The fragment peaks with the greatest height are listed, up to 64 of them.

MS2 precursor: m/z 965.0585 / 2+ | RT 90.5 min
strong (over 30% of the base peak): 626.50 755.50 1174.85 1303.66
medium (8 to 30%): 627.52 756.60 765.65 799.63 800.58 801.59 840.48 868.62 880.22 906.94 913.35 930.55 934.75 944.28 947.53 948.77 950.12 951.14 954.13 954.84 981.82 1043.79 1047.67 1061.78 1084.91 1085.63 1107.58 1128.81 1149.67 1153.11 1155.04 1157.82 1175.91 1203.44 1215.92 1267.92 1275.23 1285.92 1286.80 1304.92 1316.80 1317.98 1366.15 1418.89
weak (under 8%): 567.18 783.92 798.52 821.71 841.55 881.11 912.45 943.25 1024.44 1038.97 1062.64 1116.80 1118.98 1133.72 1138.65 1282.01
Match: GLELVTTSFLLEPLLAGR
P(correct): 0.90
Modifications: none | Elemental formula: C89H149N21O26 | Theoretical neutral mass: 1928.0983 Da | Cleavages seen: 8 of 17 | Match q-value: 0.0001 | Protein's organism: Trypanosoma brucei | Order not fixed by the main ion series: G1-L2, E3-T6, P13-R18
Assigned peaks: 626.50 y6, 627.52 y6 isotope, 755.50 y7, 756.60 y7 isotope, 868.62 y8, 880.22 y16^2, 930.55 b9-18, 981.82 y9, 1043.79 b10-18, 1061.78 b10, 1062.64 b10 isotope, 1128.81 y10, 1174.85 b11, 1175.91 b11 isotope, 1215.92 y11, 1285.92 b12-18, 1303.66 b12, 1316.80 y12, 1317.98 y12 isotope

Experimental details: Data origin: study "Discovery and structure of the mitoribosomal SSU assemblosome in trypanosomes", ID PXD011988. Sample species: Trypanosoma brucei brucei TREU927. Proteins were subjected to digestion with trypsin. MS/MS acquired on LTQ Orbitrap Elite. Expect fragment mass errors of up to 0.5 m/z.